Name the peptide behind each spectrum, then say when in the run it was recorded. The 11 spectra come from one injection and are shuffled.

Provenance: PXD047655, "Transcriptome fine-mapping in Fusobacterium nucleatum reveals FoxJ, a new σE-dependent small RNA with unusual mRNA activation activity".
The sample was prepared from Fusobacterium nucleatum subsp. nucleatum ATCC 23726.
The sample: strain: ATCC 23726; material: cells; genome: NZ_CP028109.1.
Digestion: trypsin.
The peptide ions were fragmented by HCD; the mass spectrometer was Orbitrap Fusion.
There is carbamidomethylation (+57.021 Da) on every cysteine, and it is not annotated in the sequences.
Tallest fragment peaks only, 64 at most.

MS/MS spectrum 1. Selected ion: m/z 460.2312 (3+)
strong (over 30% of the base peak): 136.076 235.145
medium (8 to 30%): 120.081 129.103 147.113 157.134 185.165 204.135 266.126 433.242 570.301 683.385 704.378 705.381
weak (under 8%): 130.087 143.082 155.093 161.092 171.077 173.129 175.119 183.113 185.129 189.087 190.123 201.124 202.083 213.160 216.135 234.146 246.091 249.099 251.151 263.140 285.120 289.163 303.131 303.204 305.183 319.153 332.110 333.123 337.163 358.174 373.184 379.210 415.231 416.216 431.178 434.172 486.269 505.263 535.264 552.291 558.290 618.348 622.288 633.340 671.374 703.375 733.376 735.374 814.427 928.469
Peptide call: YVTSNMIHQASK
Match probability: 99%
What each peak is: y1-H2O = 129.103, y1-NH3 = 130.087, imm. Y = 136.076, y1 = 147.113, int. TS-CO = 161.092, int. TS-H2O = 171.077, int. VT-CO = 173.129, int. VT-H2O = 183.113, int. TS = 189.087, int. VT = 201.124, int. SN = 202.083, y2-H2O = 216.135, y2 = 234.146, a2 = 235.145, int. NM = 246.091, int. IH = 251.151, b2 = 263.140, int. HQ = 266.126, int. TSN-H2O = 285.120, int. TSN = 303.131, y3 = 305.183, int. SNM = 333.123, int. HQA = 337.163, int. IHQ = 379.210, y4-H2O = 415.231, y4-NH3 = 416.216, y4 = 433.242, int. TSNM = 434.172, y5-H2O = 552.291, y5 = 570.301, y6 = 683.385, y7 = 814.427, y8 = 928.469
tR = 43.6 min

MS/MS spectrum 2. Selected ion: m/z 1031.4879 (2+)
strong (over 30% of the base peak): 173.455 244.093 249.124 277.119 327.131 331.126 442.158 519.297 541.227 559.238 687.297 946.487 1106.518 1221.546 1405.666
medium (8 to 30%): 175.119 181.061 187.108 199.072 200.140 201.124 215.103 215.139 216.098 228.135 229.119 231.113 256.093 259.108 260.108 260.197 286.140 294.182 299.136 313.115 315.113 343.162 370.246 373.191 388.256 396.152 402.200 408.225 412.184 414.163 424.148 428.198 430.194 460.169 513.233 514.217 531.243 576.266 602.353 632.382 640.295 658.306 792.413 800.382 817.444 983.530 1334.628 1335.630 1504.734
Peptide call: ESGANVVALDCPGCLMQIK
Match probability: 99%
What each peak is: b2-H2O = 199.072, int. SGA = 216.098, b3-H2O = 256.093, y2 = 260.197, int. CPG = 315.113, b4-H2O = 327.131, y3-H2O = 370.246, int. LMQ = 373.191, y3 = 388.256, int. PGCL = 428.198, b5-NH3 = 442.158, y4 = 519.297, b6-NH3 = 541.227, int. PGCLM = 559.238, y5 = 632.382, b7-NH3 = 640.295, int. PGCLMQ = 687.297, y6 = 792.413, y8 = 946.487, y9 = 1106.518, y10 = 1221.546, y11 = 1334.628, y11 M+1 = 1335.630, y12 = 1405.666, y13 = 1504.734
tR = 96.7 min

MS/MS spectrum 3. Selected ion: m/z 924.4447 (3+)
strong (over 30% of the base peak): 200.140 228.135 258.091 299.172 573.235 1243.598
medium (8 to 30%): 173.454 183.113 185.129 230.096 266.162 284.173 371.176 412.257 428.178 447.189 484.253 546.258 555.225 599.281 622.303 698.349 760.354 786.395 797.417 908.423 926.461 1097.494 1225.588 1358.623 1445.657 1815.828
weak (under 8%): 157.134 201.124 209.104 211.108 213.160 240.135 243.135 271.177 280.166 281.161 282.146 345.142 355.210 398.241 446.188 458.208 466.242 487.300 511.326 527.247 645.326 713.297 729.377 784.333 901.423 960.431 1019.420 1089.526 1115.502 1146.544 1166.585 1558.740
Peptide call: NIALVTDAGTPCISDPGYEVVDEAHK
Match probability: 99%
What each peak is: int. IA-CO = 157.134, int. VT-H2O = 183.113, int. IA = 185.129, a2 = 200.140, int. VT = 201.124, int. AH = 209.104, b2-NH3 = 211.108, int. LV = 213.160, b2 = 228.135, int. PC-CO = 230.096, int. PC = 258.091, y2-H2O = 266.162, a3 = 271.177, b3-H2O = 281.161, b3-NH3 = 282.146, y2 = 284.173, b3 = 299.172, int. TDAG = 345.142, y3 = 355.210, int. PCI = 371.176, b4 = 412.257, int. PGYE = 447.189, int. PCIS = 458.208, y4-H2O = 466.242, y4 = 484.253, b5 = 511.326, int. PGYEV = 546.258, int. PCISD = 573.235, y5 = 599.281, y11^2 = 622.303, int. PGYEVV = 645.326, y6 = 698.349, y7 = 797.417, y16^2 = 908.423, y8 = 926.461, y9 = 1089.526, y10 = 1146.544, y11-H2O = 1225.588, y11 = 1243.598, y12 = 1358.623, y13 = 1445.657, y14 = 1558.740, y16 = 1815.828
tR = 88.7 min

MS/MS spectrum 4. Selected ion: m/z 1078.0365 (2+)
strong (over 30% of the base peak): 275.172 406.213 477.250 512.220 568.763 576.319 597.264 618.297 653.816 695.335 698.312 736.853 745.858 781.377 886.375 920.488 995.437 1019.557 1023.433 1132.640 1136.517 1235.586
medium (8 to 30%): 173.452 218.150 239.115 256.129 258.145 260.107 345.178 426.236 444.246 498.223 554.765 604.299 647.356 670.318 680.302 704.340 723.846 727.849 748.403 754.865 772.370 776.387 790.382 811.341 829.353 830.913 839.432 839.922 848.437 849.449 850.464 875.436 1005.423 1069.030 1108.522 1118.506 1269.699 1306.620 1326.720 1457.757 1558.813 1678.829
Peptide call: SGLSDHTMGHLVATTAVAMGAK
Match probability: 99%
What each peak is: y2 = 218.150, int. HT = 239.115, b3 = 258.145, int. AMG = 260.107, y3 = 275.172, b4 = 345.178, y4 = 406.213, y5 = 477.250, b11^2 = 568.763, y6 = 576.319, b6 = 597.264, b12^2 = 618.297, y7 = 647.356, b13^2 = 653.816, a7 = 670.318, b7-H2O = 680.302, b14-H2O^2 = 695.335, b7 = 698.312, b14^2 = 704.340, b15-H2O^2 = 745.858, y8 = 748.403, b15^2 = 754.865, b16-H2O^2 = 781.377, b16^2 = 790.382, b8-H2O = 811.341, b8 = 829.353, b17-H2O^2 = 830.913, y17-H2O^2 = 839.432, b17^2 = 839.922, y17^2 = 848.437, y9 = 849.449, b18^2 = 875.436, b9 = 886.375, y10 = 920.488, a10 = 995.437, b10-H2O = 1005.423, y11 = 1019.557, b10 = 1023.433, precursor-H2O^2 = 1069.030, a11 = 1108.522, b11-H2O = 1118.506, y12 = 1132.640, b11 = 1136.517, b12 = 1235.586, y13 = 1269.699, b13 = 1306.620, y14 = 1326.720, y15 = 1457.757, y16 = 1558.813, b17 = 1678.829
tR = 81.3 min

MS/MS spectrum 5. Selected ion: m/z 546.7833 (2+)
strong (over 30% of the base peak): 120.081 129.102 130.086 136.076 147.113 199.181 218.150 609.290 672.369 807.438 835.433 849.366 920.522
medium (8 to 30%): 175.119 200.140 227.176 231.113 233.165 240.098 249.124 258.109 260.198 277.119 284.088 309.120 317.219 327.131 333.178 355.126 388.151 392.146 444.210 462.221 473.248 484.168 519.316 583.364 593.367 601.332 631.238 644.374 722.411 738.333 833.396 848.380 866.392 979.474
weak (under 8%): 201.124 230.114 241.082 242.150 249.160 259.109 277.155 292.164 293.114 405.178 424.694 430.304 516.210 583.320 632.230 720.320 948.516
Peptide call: IIQEFEDAK
Match probability: 99%
What each peak is: imm. F = 120.081, y1-H2O = 129.102, y1-NH3 = 130.086, y1 = 147.113, a2 = 199.181, y2-H2O = 200.140, y2-NH3 = 201.124, y2 = 218.150, b2 = 227.176, int. QE-CO = 230.114, int. QE-H2O = 240.098, int. IQ = 242.150, int. EF-CO = 249.124, int. QE = 258.109, int. EF-H2O = 259.109, int. EF = 277.119, y3 = 333.178, int. FED = 392.146, int. QEF = 405.178, y7-H2O^2 = 424.694, y4-H2O = 444.210, y4 = 462.221, y5 = 609.290, y6-H2O = 720.320, y6 = 738.333, y7-H2O = 848.380, y7-NH3 = 849.366, y7 = 866.392, y8 = 979.474
tR = 56.0 min

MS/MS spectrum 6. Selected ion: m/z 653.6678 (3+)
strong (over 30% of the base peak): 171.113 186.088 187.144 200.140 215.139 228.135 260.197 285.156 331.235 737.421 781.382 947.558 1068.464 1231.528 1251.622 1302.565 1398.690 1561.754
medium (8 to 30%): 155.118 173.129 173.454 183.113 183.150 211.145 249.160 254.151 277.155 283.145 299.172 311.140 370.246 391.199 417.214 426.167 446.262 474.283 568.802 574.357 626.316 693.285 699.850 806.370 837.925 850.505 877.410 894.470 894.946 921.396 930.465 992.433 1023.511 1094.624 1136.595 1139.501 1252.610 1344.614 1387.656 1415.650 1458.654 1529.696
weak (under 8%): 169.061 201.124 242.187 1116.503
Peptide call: VANIYFDLERYEDALK
Match probability: 99%
What each peak is: b2 = 171.113, y2-H2O = 242.187, y2 = 260.197, b3 = 285.156, int. ANI = 299.172, y3 = 331.235, int. NIY = 391.199, int. YFD = 426.167, y4 = 446.262, y9^2 = 568.802, y10^2 = 626.316, y11^2 = 699.850, y12^2 = 781.382, b7-NH3 = 806.370, y13^2 = 837.925, y7 = 894.470, y14^2 = 894.946, y15^2 = 930.465, y8 = 1023.511, y9 = 1136.595, y10 = 1251.622, y11 = 1398.690, y12 = 1561.754
tR = 109.6 min

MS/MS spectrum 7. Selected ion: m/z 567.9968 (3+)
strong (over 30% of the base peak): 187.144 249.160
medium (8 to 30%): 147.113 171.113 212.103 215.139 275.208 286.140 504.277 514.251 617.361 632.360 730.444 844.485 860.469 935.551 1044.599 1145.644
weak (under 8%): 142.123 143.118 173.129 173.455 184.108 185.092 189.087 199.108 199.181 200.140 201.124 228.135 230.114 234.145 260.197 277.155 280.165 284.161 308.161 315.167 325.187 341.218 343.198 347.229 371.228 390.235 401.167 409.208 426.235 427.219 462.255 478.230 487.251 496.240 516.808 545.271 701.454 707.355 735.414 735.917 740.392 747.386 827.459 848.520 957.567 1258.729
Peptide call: TIQTLTSLNLLNDKK
Match probability: 99%
What each peak is: y1 = 147.113, int. SL-CO = 173.129, a2 = 187.144, int. TS = 189.087, int. LN-CO = 200.140, int. SL = 201.124, int. QT-H2O = 212.103, b2 = 215.139, int. LN = 228.135, int. QT = 230.114, y2 = 275.208, int. SLN = 315.167, b3-H2O = 325.187, int. LNL = 341.218, b3 = 343.198, y3 = 390.235, b4-H2O = 426.235, b4-NH3 = 427.219, y4-NH3 = 487.251, y4 = 504.277, y5 = 617.361, y6 = 730.444, y13-H2O^2 = 735.414, y13-NH3^2 = 735.917, y7-NH3 = 827.459, y7 = 844.485, y8 = 957.567, y9 = 1044.599, y10 = 1145.644, y11 = 1258.729
Likely interfering peptide: YILDGIDISK/2 at m/z 568.81, with y2 = 234.145, b2 = 277.155, y3 = 347.229, y4 = 462.255, y6 = 632.360, y7 = 747.386, y8 = 860.469
tR = 86.7 min

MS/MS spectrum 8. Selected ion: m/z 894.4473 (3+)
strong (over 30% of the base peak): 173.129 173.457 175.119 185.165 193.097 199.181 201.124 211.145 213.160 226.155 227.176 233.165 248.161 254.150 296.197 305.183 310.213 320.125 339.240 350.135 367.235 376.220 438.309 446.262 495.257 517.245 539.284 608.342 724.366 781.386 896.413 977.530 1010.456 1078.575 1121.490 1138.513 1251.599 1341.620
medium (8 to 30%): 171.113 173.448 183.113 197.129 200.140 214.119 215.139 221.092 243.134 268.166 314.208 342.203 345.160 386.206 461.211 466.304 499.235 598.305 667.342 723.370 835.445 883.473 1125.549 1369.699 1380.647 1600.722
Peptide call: ATVNMVGPLVVGYEIQNDGGGAYAGTK
Match probability: 99%
What each peak is: y2 = 248.161, b3-H2O = 254.150, int. GPL = 268.166, y3 = 305.183, int. PLV = 310.213, int. VNM = 345.160, int. GYE = 350.135, int. VGPL = 367.235, y4 = 376.220, b4 = 386.206, int. PLVVG = 466.304, b5-H2O = 499.235, b5 = 517.245, y5 = 539.284, b6-H2O = 598.305, y7 = 667.342, y8 = 724.366, y9 = 781.386, b9 = 883.473, y10 = 896.413, y11 = 1010.456, y12-NH3 = 1121.490, y12 = 1138.513, y13 = 1251.599, y14 = 1380.647, y16 = 1600.722
tR = 107.4 min

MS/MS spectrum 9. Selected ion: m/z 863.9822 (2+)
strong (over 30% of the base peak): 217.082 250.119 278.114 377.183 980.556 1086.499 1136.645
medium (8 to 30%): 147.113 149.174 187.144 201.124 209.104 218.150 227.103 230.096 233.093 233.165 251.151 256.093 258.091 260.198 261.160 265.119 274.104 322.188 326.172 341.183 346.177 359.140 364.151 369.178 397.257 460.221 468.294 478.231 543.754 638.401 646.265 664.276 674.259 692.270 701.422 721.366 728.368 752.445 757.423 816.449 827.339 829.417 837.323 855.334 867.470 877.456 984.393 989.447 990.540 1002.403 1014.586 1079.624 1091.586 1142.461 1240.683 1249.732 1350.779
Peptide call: NYVTLGVIDNGIAHIK
Match probability: 99%
What each peak is: y1 = 147.113, int. VT = 201.124, int. AH = 209.104, a2 = 250.119, int. HI = 251.151, y2 = 260.198, b2 = 278.114, int. IAH = 322.188, b3 = 377.183, y3 = 397.257, b4-H2O = 460.221, y4 = 468.294, b4 = 478.231, y6 = 638.401, y7 = 752.445, y8 = 867.470, y9 = 980.556, y10 = 1079.624, y11 = 1136.645, y12 = 1249.732, y13 = 1350.779
Likely interfering peptide: EGSLVPEVVDDVIQVK/2 at m/z 863.47, with b3 = 274.104, y6 = 701.422, y7 = 816.449, y9 = 1014.586, y11 = 1240.683
tR = 94.8 min

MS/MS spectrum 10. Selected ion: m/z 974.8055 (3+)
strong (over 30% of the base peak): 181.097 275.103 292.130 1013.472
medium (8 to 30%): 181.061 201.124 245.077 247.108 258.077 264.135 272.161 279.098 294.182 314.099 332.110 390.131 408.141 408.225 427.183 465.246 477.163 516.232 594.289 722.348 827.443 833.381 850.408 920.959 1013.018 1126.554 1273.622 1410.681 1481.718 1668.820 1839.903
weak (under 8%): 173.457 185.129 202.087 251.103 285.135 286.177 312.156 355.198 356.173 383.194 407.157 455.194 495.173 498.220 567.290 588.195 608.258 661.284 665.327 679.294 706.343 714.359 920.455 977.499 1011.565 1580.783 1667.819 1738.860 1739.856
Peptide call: YQYDESLAITASVAHFIYQGAEGNFK
Match probability: 99%
What each peak is: int. LA = 185.129, int. SL = 201.124, int. DE = 245.077, int. YD-CO = 251.103, a2 = 264.135, int. SLA = 272.161, b2-NH3 = 275.103, int. YD = 279.098, int. HF = 285.135, int. AIT = 286.177, b2 = 292.130, y2 = 294.182, int. DES-H2O = 314.099, int. DES = 332.110, int. AHF = 356.173, int. YDE-H2O = 390.131, int. QYD = 407.157, int. YDE = 408.141, y3 = 408.225, b3 = 455.194, y4 = 465.246, int. YDES = 495.173, y5 = 594.289, y6 = 665.327, y7 = 722.348, y8-NH3 = 833.381, y8 = 850.408, y17^2 = 920.455, y17^2 M+1 = 920.959, y9 = 1013.472, y10 = 1126.554, y11 = 1273.622, y12 = 1410.681, y13 = 1481.718, y14 = 1580.783, y15 = 1667.819, y15 M+1 = 1668.820, y16 = 1738.860, y16 M+1 = 1739.856, y17 = 1839.903
tR = 131.6 min

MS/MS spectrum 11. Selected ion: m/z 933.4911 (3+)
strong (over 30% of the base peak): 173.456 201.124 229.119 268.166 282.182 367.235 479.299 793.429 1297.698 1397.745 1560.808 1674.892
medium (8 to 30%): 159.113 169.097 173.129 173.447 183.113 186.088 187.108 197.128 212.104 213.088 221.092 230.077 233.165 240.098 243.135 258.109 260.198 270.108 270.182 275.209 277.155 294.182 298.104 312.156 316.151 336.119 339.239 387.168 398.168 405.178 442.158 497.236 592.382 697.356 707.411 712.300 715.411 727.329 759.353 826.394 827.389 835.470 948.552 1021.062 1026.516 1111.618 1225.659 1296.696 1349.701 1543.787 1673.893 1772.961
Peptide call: ISVETDNPAVVIYTANYLQDIGFKK
Match probability: 99%
What each peak is: a2 = 173.129, b2-H2O = 183.113, b2 = 201.124, int. PAV = 268.166, int. AVV = 270.182, y2 = 275.209, b3-H2O = 282.182, int. SVE = 316.151, int. PAVV = 367.235, int. DNPA = 398.168, y4 = 479.299, y5 = 592.382, y6 = 707.411, b7 = 759.353, y7 = 835.470, y8 = 948.552, b10 = 1026.516, y9 = 1111.618, y10 = 1225.659, y11 = 1296.696, y11 M+1 = 1297.698, y12 = 1397.745, y13-NH3 = 1543.787, y13 = 1560.808, y14 = 1673.893, y14 M+1 = 1674.892, y15 = 1772.961
tR = 124.3 min